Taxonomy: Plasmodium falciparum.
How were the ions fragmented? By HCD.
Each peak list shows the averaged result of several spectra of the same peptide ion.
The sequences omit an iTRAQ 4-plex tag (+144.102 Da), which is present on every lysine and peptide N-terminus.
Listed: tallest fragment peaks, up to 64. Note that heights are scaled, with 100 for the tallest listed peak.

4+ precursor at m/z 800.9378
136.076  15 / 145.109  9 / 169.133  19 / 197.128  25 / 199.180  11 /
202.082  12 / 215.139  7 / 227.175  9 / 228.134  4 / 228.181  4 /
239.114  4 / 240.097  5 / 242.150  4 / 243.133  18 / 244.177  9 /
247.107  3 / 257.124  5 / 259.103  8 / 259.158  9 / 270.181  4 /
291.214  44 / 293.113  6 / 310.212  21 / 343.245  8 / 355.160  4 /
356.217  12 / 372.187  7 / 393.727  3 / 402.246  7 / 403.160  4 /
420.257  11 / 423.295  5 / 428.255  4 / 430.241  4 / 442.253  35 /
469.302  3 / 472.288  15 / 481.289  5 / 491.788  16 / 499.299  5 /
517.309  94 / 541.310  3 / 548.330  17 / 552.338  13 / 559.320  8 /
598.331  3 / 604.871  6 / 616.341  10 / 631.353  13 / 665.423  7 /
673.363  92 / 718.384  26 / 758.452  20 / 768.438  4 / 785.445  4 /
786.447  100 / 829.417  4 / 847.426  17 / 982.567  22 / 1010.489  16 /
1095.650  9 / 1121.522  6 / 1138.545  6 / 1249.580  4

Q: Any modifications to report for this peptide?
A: No, none to report.

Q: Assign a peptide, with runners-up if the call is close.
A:
#1 VVESGGIPVLIELINSGLQQYESNPEK, probability 99%

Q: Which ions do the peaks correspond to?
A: 136.076: Imm-Y; 145.109: intact tag; 169.133: int. PV-CO; 197.128: int. PV; 199.180: int. LI-CO; 202.082: int. NS; 215.139: int. IE-CO; 227.175: int. LI; 228.134: int. IN; 242.150: int. LQ; 243.133: int. IE; 244.177: b1; 257.124: int. QQ; 259.103: int. NSG; 259.158: y3 2+; 291.214: y1; 293.113: int. YE; 310.212: int. IPV; 343.245: b2; 356.217: int. LIE; 372.187: int. INSG; 402.246: y2-H2O; 420.257: y2; 423.295: int. IPVL; 428.255: int. LINS; 469.302: int. LIEL; 472.288: b3; 499.299: y3-H2O; 517.309: y3; 541.310: b4-H2O; 552.338: int. PVLIE; 559.320: b4; 598.331: b5-H2O; 616.341: b5; 631.353: y4; 665.423: int. PVLIEL; 673.363: b6; 718.384: y5; 758.452: a7; 768.438: b7-H2O; 786.447: b7; 829.417: y6-H2O; 847.426: y6; 982.567: b9; 1010.489: y7; 1095.650: b10; 1121.522: y8-NH3; 1138.545: y8; 1249.580: y9-NH3

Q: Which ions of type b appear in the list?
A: b1, b2, b3, b4, b5, b6, b7, b9 and b10.